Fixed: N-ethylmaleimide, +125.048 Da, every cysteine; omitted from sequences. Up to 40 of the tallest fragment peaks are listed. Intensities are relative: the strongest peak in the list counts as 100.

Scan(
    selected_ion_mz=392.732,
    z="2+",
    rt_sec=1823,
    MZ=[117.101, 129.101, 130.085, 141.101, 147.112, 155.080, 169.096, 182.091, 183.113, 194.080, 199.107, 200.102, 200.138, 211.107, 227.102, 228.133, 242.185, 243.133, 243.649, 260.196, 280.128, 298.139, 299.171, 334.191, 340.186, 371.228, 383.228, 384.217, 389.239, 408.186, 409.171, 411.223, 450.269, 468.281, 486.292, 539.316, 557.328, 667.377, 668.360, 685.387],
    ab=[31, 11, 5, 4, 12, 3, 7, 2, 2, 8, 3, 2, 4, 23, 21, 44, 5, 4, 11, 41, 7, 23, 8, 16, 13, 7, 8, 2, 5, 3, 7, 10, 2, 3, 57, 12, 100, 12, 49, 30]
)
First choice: VQAPELK (0.99)
Mods: none; Chemical formula: C35H61N9O11; Intensity explained: 89%; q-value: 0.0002; Neutral mass: 783.449 Da
Interpreted peaks: {"129.10": "y1-H2O", "130.09": "y1-NH3", "141.10": "int AP-CO", "147.11": "y1", "169.10": "int AP", "199.11": "int PE-CO", "200.10": "int QA", "200.14": "a2", "211.11": "b2-NH3", "227.10": "int PE", "228.13": "b2", "242.19": "y2-H2O", "243.13": "int EL", "243.65": "y4++", "260.20": "y2", "280.13": "int APE-H2O", "298.14": "int APE", "299.17": "b3", "334.19": "y6-H2O++", "340.19": "int PEL", "371.23": "y3-H2O", "384.22": "p-NH3++", "389.24": "y3", "411.22": "int APEL", "468.28": "y4-H2O", "486.29": "y4", "539.32": "y5-H2O", "557.33": "y5", "667.38": "y6-H2O", "668.36": "y6-NH3", "685.39": "y6"}

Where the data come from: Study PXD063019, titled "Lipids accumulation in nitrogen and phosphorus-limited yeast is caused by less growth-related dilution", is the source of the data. Species listed for the study: Yarrowia lipolytica and Rhodotorula toruloides. Protease used: trypsin. Which fragmentation method? HCD.